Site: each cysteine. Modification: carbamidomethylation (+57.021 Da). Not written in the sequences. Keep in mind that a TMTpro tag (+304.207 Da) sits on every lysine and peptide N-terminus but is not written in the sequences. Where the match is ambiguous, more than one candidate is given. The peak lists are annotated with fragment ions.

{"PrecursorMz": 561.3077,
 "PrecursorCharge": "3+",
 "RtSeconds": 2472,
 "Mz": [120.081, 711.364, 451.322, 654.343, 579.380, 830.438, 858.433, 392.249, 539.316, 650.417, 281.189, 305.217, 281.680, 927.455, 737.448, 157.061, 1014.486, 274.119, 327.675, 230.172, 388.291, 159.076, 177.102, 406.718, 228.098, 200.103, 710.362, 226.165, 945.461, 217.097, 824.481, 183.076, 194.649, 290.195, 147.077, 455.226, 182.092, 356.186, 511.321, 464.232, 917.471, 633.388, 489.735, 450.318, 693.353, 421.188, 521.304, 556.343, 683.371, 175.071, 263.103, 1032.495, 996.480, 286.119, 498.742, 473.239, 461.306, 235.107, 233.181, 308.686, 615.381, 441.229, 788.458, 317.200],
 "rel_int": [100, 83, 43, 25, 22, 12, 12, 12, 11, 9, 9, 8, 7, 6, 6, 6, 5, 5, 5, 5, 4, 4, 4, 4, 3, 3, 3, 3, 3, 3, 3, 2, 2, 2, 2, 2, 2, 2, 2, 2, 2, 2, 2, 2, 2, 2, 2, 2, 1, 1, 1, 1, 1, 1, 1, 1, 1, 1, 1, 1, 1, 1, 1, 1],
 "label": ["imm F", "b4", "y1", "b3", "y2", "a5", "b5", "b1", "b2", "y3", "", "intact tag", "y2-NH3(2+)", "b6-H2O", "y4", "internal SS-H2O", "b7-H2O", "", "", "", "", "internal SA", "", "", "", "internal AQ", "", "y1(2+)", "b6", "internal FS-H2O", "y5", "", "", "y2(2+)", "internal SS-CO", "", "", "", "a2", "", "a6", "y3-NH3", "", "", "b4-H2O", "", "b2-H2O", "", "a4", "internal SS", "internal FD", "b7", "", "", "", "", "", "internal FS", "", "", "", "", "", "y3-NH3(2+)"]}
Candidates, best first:
  SFDGFSSAQK, probability 99%
Mods: only the fixed ones; Chemical formula: C63[13C]14H118N14[15N]4O23; Explained intensity: 85%; Bonds covered: 9 of 9; From protein: Heme-binding protein 2 (HEBP2, Q9Y5Z4); Residues: 141-150; Taxon: Homo sapiens; Precursor neutral mass: 1680.901 Da; Residues the ladder does not order: none

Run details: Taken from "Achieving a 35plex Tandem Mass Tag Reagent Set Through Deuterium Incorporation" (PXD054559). This one is from Homo sapiens. The study extends TMTpro isobaric tagging to a 35-plex set by adding deuterium-containing reporter variants, normalising non-deuterated and deuterated channels as separate sub-plexes joined by a bridge channel. The approach was applied to compare protein expression between human cell lines and to a cysteine chemoproteomics experiment for compounds binding Pin1 cysteine-113. Experimental condition: material: cells. Peptides were produced with trypsin as the protease. Ions fragmented via HCD.